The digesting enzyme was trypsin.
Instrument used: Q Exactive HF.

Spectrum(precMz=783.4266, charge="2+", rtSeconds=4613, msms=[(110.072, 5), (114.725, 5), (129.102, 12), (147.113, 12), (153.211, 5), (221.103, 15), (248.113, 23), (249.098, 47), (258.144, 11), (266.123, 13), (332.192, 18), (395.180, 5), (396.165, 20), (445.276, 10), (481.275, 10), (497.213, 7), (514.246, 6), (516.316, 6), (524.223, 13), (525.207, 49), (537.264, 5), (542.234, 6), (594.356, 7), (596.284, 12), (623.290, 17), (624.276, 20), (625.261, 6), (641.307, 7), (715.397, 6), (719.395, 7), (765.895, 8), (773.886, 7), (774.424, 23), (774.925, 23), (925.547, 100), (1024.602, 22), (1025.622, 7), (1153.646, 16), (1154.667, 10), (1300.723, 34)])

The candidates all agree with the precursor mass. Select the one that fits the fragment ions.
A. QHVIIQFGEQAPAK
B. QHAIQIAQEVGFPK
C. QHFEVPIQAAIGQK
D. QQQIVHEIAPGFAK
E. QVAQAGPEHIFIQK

Candidate C, QHFEVPIQAAIGQK.

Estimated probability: 99%
Fragment annotation:
| m/z | ion |
|---|---|
| 925.547 | y9+ |
| 525.207 | b4-NH3+ |
| 249.098 | b2-NH3+ |
| 1300.723 | y12+ |
| 248.113 | b2-H2O+ |
| 774.925 | prec-H2O++ isotope |
| 774.424 | prec-H2O++ |
| 1024.602 | y10+ |
| 396.165 | b3-NH3+ |
| 624.276 | b5-NH3+ |
| 332.192 | y3+ |
| 623.290 | b5-H2O+ |
| 1153.646 | y11+ |
| 524.223 | b4-H2O+ |
| 266.123 | b2+ |
| 147.113 | y1+ |
| 129.102 | y1-H2O+ |
| 258.144 | y2-NH3+ |
| 481.275 | int. PIQAA |
| 445.276 | y4+ |
| 719.395 | y13++ |
| 594.356 | int. PIQAAI |
| 641.307 | b5+ |
| 542.234 | b4+ |
| 715.397 | y7+ |
| 516.316 | y5+ |
| 395.180 | b3-H2O+ |
| 110.072 | imm. H |